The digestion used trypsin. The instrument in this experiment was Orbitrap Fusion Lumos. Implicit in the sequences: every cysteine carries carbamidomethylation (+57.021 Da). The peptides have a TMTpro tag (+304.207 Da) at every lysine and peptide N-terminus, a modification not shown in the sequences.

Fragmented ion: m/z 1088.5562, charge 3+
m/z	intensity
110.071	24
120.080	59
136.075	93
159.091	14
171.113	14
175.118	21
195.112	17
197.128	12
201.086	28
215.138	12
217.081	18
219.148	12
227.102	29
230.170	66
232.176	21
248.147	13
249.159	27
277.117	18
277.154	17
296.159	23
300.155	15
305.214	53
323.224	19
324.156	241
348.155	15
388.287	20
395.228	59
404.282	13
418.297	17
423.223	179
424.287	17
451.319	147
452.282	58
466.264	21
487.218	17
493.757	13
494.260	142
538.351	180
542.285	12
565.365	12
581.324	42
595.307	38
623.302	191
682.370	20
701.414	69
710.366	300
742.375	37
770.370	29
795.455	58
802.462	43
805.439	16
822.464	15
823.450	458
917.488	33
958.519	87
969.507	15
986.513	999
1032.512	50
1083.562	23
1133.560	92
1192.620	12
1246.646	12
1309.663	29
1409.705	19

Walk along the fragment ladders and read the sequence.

The neutral mass is 3262.647 Da for the 3+ precursor at m/z 1088.5562.

y ions: C-terminus first, starting mass water plus a proton (19.018):
y1 451.319: +432.301 = K(+304.21)
y2 538.351: +87.032 = S
y3 701.414: +163.063 = Y
y4 802.462: +101.048 = T
y5 917.488: +115.026 = D
y6 1032.512: +115.024 = D
y7 1133.560: +101.048 = T
y8 1246.646: +113.086 = L/I
y9 1409.705: +163.059 = Y
What remains between the final y ion and the whole peptide (MH+)? 1853.95 = an unresolved gap

The b-ion series, read from the N-terminus, with a start of 1.007 (one proton):
b1 452.282: +451.275 = F with the terminal +304.21
b2 581.324: +129.042 = E
b3 710.366: +129.042 = E
b4 823.450: +113.084 = L/I
b5 986.513: +163.063 = Y
b6 1083.562: +97.049 = P
b8 1309.663: +226.101 = a gap (could be E + P, in either order)

The complement of y 1409.705 lies 545.29 from b 1309.663: an unresolved gap

What the steps support is FEELYP[226.101 Da][545.29 Da]YLTDDTYSK; they leave the rest open. L is written for L/I.

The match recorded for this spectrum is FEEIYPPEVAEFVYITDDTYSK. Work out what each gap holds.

226.101 = PE (calculated 226.095)
545.29 = VAEFV (calculated 545.285)
The whole peptide comes to 3262.646 Da, against 3262.647 measured.

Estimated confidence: 99%
Matched peaks: 986.51 b5, 823.45 b4, 710.37 b3, 324.16 internal PPE, 623.30 internal PPEVAE, 538.35 y2, 423.22 internal PPEV, 451.32 y1, 494.26 internal PPEVA, 136.08 imm Y, 1133.56 y7, 958.52 a5, 701.41 y3, 120.08 imm F, 795.46 a4, 452.28 b1, 305.21 whole tag, 1032.51 y6, 802.46 y4, 581.32 b2, 917.49 y5, 227.10 internal PE, 1309.66 b8, 201.09 internal AE, 249.16 internal IY-CO, 1083.56 b6, 682.37 a3, 1409.71 y9, 217.08 internal TD, 277.12 internal EF, 277.15 internal IY, 195.11 internal PP, 487.22 internal YPPE, 424.29 a1, 805.44 b4-H2O, 348.16 internal AEF, 300.16 internal EVA, 171.11 internal VA, 197.13 internal IT-H2O, 215.14 internal IT, 1246.65 y8